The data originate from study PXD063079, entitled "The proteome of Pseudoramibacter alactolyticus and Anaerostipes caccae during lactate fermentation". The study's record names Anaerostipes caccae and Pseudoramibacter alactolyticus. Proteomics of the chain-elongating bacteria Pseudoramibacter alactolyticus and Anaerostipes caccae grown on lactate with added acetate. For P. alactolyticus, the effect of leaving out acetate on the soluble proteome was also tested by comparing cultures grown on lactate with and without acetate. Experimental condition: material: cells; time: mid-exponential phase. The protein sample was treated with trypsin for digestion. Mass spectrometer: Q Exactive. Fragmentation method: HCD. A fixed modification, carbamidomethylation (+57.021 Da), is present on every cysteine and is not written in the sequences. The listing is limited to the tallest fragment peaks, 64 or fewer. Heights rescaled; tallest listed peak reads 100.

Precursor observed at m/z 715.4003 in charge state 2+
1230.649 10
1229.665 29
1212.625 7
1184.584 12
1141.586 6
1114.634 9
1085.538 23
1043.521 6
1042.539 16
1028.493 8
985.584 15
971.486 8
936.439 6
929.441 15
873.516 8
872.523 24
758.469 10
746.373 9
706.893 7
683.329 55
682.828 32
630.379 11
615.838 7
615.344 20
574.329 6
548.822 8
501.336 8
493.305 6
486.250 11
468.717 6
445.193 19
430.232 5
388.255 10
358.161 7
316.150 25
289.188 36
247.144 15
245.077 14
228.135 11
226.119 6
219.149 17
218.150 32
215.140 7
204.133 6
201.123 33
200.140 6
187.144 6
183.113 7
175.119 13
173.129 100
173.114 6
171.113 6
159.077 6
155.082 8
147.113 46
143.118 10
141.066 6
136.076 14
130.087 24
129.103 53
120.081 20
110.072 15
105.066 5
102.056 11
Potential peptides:
- SIDELNKELVAAK (0.99)
Theoretical neutral mass: 1428.7824 Da
Error: +2.5 ppm
Matched intensity: 63%
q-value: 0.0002
Protein match: Large ribosomal subunit protein uL29 (rpmC, B0MGU5)
Neutral mass: 1428.786 Da
Identified fragments:
173.129 a(2)
129.103 y(1)-H2O
147.113 y(1)
289.188 y(3)
201.123 b(2)
218.150 y(2)
1229.665 y(11)
316.150 b(3)
872.523 y(8)
130.087 y(1)-NH3
615.344 y(11)++
445.193 b(4)
1042.539 b(9)
929.441 b(8)
985.584 y(9)
245.077 int. DE
228.135 int. LN
102.056 immonium E
630.379 y(6)
758.469 y(7)
143.118 int. VA-CO
388.255 y(4)
1114.634 y(10)
501.336 y(5)
548.822 y(10)-H2O++
1212.625 b(11)
358.161 int. IDE
183.113 b(2)-H2O
706.893 precursor-NH3++
200.140 y(2)-H2O
171.113 int. VA
493.305 y(9)++